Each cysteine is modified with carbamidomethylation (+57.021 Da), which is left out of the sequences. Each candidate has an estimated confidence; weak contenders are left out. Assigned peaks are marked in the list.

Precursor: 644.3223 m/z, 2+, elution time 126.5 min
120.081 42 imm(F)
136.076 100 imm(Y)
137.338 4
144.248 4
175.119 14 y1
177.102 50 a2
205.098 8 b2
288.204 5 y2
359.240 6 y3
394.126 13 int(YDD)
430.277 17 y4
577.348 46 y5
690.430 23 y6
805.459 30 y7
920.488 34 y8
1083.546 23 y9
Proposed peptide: GFYDDIFAALR
Confidence: confident
Mods: none; Chemical formula: C61H86N14O17; Monoisotopic mass: 1286.6295 Da; Intensity explained: 98%; Bond coverage: 9 of 10; Neutral mass: 1286.630 Da; Order not shown by the fragments: G1-F2

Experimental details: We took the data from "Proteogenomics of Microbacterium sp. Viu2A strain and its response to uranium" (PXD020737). Source species: Microbacterium sp. Conditions of this sample: strain: Viu2A. Digestion enzyme: trypsin. Recorded on Q Exactive HF.